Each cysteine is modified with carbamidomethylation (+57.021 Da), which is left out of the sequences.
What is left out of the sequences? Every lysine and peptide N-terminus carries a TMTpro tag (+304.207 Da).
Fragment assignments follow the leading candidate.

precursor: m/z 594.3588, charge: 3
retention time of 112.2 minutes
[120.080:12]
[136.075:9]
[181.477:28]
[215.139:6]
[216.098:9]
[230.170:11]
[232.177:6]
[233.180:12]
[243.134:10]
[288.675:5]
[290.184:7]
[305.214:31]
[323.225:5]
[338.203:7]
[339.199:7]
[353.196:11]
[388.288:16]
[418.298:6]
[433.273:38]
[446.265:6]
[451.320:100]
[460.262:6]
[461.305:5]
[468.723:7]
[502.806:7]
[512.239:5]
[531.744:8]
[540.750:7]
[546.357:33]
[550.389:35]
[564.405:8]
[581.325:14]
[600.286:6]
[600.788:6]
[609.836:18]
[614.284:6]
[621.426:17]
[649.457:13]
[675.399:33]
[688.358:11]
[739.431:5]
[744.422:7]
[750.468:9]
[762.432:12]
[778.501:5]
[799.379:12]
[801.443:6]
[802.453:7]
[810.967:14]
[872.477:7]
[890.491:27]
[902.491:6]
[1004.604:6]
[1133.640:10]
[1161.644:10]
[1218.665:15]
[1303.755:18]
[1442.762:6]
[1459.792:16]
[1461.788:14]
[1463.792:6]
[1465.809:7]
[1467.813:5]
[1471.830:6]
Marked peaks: 451.32 [y1 +K], 550.39 [y2 +V], 649.46 [y3 +V], 778.50 [y4 +E], 433.27 [b1 +Q], 546.36 [b2 +L], 675.40 [b3 +E], 762.43 [b4 +S], 890.49 [b5 +Q], 744.42 [b4-H2O], 872.48 [b5-H2O], 305.21 [tag ion]
Candidate: QLESQLEVVK
Confidence: 0.99
Mods: only the fixed ones
Elemental formula: C67[13C]14H139N15[15N]4O24
Calculated monoisotopic mass: 1780.0591 Da
Intensity explained: 41%
From protein: Nesprin-1 (Syne1, Q6ZWR6)
Location: 4787-4796
Organism: Mus musculus

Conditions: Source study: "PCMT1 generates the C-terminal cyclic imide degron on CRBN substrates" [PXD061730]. The study's record names Homo sapiens and Mus musculus. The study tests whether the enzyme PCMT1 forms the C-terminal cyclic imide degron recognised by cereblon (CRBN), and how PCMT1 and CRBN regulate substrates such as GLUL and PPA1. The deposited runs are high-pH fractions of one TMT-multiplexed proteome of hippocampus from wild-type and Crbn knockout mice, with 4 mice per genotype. Recorded for this sample: run type: fraction series; material: hippocampus; tmt channels: wild type and Crbn knockout mice (4 each); fraction: 4. Peptides were produced with trypsin as the protease. The mass spectrometer used was Orbitrap Eclipse, with HCD as the fragmentation method.